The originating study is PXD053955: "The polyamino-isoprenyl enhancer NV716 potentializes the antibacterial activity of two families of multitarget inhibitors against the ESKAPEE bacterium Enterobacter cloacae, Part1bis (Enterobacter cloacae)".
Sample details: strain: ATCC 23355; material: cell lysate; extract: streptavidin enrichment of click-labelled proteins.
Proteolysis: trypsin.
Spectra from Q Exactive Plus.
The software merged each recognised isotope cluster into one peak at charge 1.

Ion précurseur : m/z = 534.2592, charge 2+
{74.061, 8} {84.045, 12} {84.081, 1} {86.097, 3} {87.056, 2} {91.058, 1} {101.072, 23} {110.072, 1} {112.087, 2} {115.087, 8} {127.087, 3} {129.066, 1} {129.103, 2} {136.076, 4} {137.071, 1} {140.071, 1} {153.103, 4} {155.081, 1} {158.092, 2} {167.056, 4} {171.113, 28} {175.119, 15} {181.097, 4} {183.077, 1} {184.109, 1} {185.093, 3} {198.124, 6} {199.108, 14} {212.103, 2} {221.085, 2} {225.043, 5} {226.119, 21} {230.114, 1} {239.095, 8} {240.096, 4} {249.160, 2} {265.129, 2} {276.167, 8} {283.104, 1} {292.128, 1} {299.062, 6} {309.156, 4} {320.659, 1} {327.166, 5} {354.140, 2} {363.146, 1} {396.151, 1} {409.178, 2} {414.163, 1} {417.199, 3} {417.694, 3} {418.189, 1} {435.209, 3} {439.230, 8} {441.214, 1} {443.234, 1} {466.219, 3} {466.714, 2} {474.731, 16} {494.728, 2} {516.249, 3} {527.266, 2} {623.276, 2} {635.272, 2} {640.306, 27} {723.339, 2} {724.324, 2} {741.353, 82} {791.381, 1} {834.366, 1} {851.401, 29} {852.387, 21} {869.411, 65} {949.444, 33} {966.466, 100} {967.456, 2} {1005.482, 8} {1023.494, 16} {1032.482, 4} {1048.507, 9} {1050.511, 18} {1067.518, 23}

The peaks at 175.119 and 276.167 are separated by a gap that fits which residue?
gap=101.048; residue=threonine (T); residue mass=101.048

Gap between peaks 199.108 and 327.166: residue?
A residue mass of 128.059, that of glutamine (Q), matches the observed gap of 128.058.

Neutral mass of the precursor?
Neutral mass: 1066.504 Da; formula: (m/z − 1.00728) × 2.

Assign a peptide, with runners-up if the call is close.
1. TPQTNSYTR	almost certain, 99%

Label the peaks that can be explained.
ion	m/z
a1	74.061
imm Q-NH3	84.045
imm N	87.056
imm Q	101.072
imm R-NH3	112.087
imm Y	136.076
y1-NH3	158.092
a2	171.113
y1	175.119
b2-H2O	181.097
int(PQ-CO)	198.124
b2	199.108
int(QT-H2O)	212.103
int(PQ)	226.119
int(QT)	230.114
y2	276.167
b3-H2O	309.156
y5(2+)	320.659
b3	327.166
y7(2+)	435.209
y3	439.230
y8-H2O(2+)	474.731
y5-NH3	623.276
y5	640.306
y6-H2O	723.339
y6-NH3	724.324
y6	741.353
y7-H2O	851.401
y7-NH3	852.387
y7	869.411
y8-NH3	949.444
y8	966.466
prec	1067.518

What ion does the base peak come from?
The m/z 966.466 peak is y8, meaning the last 8 residues (PQTNSYTR), charge 1+.

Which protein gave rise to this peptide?
Protoporphyrinogen IX dehydrogenase [quinone] (hemG, A0ABD0BVJ5), residues 98 to 106.

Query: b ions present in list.
b2 and b3.

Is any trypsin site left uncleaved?
Missed cleavages: none.